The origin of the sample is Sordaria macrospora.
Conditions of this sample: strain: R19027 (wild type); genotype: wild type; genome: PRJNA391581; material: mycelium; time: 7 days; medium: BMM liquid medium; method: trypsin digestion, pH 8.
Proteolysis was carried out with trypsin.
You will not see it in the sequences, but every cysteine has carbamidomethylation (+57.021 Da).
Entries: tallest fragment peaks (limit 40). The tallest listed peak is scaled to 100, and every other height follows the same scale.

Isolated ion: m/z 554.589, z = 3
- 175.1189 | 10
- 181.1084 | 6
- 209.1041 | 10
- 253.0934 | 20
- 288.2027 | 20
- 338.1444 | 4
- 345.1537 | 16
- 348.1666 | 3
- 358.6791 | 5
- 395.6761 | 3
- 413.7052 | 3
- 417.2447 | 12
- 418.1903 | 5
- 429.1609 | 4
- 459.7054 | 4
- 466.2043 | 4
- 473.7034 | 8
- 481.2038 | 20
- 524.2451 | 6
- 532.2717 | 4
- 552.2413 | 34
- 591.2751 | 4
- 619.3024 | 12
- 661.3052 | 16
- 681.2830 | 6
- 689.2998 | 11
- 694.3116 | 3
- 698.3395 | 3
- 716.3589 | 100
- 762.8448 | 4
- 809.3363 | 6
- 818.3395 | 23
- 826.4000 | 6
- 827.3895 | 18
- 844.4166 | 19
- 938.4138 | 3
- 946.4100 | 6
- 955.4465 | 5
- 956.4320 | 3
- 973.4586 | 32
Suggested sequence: HDLDAHEQPSDELR
Estimated confidence: 99%
Calculated monoisotopic mass: 1660.7441 Da | Explained intensity: 94% | Bond coverage: 12 of 13 | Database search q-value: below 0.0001 | Protein: mRNA N(6)-methyladenine demethylase (SMACR_03476, A0A8S8ZQA7) | Measured neutral mass: 1660.745 Da | Peptide ends: one end was not made by the enzyme | Order not fixed by the main ion series: L3-D4
Peak labels: {"y1": 175.12, "AH-CO internal": 181.11, "AH internal": 209.10, "b2": 253.09, "y2": 288.20, "AHE internal": 338.14, "b6++": 345.15, "b3-H2O": 348.17, "y6++": 358.68, "y7-H2O++": 413.71, "y3": 417.24, "PSDE internal": 429.16, "AHEQ internal": 466.20, "b8++": 473.70, "b4": 481.20, "a5": 524.25, "y4": 532.27, "b5": 552.24, "y10++": 591.28, "y5": 619.30, "a6": 661.31, "b6": 689.30, "y6-H2O": 698.34, "y6": 716.36, "y13++": 762.84, "b7": 818.34, "y7-H2O": 826.40, "y7-NH3": 827.39, "y7": 844.42, "b8": 946.41, "y8-H2O": 955.45, "y8-NH3": 956.43, "y8": 973.46}